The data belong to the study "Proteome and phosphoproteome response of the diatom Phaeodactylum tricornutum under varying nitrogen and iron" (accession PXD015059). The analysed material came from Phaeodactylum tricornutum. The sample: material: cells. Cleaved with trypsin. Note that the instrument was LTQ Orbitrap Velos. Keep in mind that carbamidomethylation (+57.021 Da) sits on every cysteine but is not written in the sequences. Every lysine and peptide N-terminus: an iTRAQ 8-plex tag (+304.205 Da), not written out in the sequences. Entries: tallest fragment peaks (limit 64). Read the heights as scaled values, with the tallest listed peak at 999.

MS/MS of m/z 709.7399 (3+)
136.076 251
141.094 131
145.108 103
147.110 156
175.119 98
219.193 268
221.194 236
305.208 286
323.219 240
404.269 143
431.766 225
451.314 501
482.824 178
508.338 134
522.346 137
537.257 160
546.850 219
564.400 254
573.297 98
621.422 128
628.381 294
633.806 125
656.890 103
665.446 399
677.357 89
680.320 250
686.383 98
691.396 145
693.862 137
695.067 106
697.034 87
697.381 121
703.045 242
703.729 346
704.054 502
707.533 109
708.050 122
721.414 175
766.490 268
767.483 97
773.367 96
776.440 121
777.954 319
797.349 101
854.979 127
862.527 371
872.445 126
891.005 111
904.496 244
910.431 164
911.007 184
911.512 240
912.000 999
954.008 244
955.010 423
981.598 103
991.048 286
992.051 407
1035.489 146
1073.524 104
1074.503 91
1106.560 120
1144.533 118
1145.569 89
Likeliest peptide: NLKQYGELPETAR
Assignment confidence: near certain
Alternative assignments: n/a
Chemical formula: C80[13C]14H155N25[15N]2O28; Precursor mass error: +1.6 ppm; Share of listed intensity explained: 24%; Cleavages seen: 9 of 12; Source protein: Eukaryotic translation initiation factor 4C (PHATRDRAFT_8976, B7FP79); Protein positions: 97-109; Organism: Phaeodactylum tricornutum; Measured neutral mass: 2126.198 Da; Order taken from the database: L2-K3, P9-E10, T11-A12
Matched peaks: y1 at 175.12, y5 at 573.30, y6 at 686.38, y8 at 872.45, y12²⁺ at 854.98, b3²⁺ at 482.82, b4²⁺ at 546.85, b5²⁺ at 628.38, b6²⁺ at 656.89, b7²⁺ at 721.41, b8²⁺ at 777.95, b10²⁺ at 891.01, y10-H2O at 1145.57, p-H2O³⁺ at 703.73, p-NH3³⁺ at 704.05, imm(Y) at 136.08